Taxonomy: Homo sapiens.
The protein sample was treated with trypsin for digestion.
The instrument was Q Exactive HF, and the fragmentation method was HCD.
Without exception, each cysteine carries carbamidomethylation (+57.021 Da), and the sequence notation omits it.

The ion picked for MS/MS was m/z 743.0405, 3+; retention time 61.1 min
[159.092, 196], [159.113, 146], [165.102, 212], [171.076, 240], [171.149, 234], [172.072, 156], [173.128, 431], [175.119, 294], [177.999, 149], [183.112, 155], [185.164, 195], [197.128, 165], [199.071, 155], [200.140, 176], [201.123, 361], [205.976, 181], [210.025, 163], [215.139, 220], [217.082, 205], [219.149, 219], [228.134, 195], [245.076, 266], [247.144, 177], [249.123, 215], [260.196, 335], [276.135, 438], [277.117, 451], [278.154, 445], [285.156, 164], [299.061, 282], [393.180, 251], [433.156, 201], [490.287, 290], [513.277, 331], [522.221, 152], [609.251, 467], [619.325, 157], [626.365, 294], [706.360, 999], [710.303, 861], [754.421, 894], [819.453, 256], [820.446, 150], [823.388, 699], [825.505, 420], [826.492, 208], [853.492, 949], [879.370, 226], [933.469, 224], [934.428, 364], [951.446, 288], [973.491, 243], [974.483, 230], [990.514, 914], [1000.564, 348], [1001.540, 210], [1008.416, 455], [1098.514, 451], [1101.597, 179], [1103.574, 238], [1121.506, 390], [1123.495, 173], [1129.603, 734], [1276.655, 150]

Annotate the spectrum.
y2 (278.15) | y3 (393.18) | y4 (522.22) | y5 (609.25) | y6 (710.30) | y7 (823.39) | y8 (951.45) | y9 (1098.51) | b4 (513.28) | b5 (626.37) | b6 (754.42) | b7 (853.49) | b8 (1000.56) | b9 (1129.60) | b10 (1276.66) | y8-NH3 (934.43) | internal TSED (433.16)

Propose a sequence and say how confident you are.
IRENIQVFEFQLTSEDMK
Probability correct: 99%
Lower-ranked matches: none

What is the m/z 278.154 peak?
For m/z 278.154, the assignment is y2: the last 2 residues (MK), charge 1+.

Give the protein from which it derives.
Aldo-keto reductase family 1 member C4 (AKR1C4, P17516), residues 277 to 294.

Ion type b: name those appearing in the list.
b4, b5, b6, b7, b8, b9 and b10.